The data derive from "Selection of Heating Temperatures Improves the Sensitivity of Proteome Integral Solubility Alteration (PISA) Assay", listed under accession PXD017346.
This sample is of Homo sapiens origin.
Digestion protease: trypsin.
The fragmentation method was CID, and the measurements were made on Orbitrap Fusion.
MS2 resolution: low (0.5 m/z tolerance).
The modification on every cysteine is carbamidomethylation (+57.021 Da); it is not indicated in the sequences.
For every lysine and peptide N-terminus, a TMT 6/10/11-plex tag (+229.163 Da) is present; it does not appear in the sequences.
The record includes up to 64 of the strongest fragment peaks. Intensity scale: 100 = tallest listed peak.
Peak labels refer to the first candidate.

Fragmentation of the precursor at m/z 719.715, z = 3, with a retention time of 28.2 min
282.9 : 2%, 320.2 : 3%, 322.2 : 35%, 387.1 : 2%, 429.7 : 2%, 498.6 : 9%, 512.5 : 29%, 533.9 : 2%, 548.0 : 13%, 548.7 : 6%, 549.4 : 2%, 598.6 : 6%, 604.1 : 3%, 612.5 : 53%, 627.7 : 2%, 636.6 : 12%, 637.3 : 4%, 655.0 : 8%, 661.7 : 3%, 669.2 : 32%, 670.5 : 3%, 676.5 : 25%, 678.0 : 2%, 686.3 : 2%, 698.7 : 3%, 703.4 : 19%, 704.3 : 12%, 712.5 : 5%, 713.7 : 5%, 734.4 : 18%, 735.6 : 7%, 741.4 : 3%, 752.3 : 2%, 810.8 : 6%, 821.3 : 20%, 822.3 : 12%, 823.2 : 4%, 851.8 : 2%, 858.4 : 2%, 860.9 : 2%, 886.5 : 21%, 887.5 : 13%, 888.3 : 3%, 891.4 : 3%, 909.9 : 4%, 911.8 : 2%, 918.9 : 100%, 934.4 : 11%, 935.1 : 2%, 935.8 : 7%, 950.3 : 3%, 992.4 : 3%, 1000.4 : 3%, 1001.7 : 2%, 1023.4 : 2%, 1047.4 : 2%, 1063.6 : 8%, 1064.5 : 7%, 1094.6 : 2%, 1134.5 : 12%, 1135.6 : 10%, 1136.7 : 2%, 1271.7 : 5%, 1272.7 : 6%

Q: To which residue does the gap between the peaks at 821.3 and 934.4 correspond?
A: The gap is 113.1, which matches leucine or isoleucine (L/I), residue mass 113.1.

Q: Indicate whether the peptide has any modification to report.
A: No reportable modification.

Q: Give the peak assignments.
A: 322.2 y2 +FR; 637.3 y5 +VTD; 734.4 y6 +P; 821.3 y7 +S; 934.4 y8 +L; 1063.6 y9 +E; 1134.5 y10 +A; 1271.7 y11 +H; 636.6 y11²⁺; 741.4 y13²⁺ +PI; 676.5 b4; 886.5 b6 +PI; 1023.4 b7 +H; 512.5 b7²⁺; 1094.6 b8 +A; 548.0 b8²⁺; 612.5 b9²⁺ +E; 669.2 b10²⁺ +L; 712.5 b11²⁺ +S; 918.9 b15²⁺; 703.4 b11-H2O²⁺; 822.3 y7 isotope; 887.5 b6 isotope; 1064.5 y9 isotope; 1135.6 y10 isotope

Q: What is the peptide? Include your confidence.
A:
  FNGQPIHAELSPVTDFR, 0.99

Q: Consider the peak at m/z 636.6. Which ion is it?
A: m/z 636.6 corresponds to y11²⁺, i.e. the last 11 residues (HAELSPVTDFR), charge 2+.